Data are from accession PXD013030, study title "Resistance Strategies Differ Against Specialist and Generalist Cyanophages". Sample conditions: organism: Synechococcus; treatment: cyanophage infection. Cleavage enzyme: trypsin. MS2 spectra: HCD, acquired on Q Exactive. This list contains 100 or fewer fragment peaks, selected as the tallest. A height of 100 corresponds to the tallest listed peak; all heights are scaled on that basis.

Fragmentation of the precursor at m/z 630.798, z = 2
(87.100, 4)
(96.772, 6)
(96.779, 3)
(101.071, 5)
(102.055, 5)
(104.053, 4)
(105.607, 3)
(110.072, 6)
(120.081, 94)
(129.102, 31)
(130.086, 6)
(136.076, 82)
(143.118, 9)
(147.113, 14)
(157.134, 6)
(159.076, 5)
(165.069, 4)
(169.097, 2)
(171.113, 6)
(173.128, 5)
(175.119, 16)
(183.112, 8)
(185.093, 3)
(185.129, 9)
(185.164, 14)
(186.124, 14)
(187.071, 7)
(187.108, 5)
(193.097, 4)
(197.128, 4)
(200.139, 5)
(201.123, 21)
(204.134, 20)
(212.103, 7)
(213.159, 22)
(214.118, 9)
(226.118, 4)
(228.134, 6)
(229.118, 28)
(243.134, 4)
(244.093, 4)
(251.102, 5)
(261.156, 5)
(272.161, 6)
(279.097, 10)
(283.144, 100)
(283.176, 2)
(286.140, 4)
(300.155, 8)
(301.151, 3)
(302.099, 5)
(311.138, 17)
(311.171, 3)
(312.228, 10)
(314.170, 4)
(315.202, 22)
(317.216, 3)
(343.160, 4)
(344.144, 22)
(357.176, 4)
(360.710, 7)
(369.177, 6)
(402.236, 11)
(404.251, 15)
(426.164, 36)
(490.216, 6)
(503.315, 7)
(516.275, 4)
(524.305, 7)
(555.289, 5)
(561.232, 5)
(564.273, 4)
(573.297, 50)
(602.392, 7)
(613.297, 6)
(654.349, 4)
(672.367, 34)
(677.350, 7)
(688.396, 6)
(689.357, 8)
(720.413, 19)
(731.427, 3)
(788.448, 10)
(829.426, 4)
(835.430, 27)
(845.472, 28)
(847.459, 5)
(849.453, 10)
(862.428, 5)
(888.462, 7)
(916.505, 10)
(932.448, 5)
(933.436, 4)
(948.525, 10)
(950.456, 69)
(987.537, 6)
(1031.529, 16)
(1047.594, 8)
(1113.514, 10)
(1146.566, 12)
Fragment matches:
* 147.11 = y1
* 315.20 = y3
* 402.24 = y4
* 516.28 = y5
* 573.30 = y6
* 672.37 = y7
* 835.43 = y8
* 950.46 = y9
* 1113.51 = y10
* 311.14 = b2
* 426.16 = b3
* 129.10 = y1-H2O
* 130.09 = y1-NH3
* 200.14 = y2-H2O
* 201.12 = y2-NH3
* 555.29 = y6-H2O
* 654.35 = y7-H2O
* 932.45 = y9-H2O
* 933.44 = y9-NH3
* 283.14 = a2
* 169.10 = internal PA
* 185.09 = internal SP
* 251.10 = internal YD-CO
* 279.10 = internal YD
* 120.08 = immonium F
* 136.08 = immonium Y
ID: FYDYVGNSPAK (near certain, 99%)
Calculated mass: 1259.5823 Da
Explained intensity: 53%
Bonds covered: 9 of 10
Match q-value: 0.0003
Measured neutral mass: 1259.581 Da
Order not shown by the fragments: P9-A10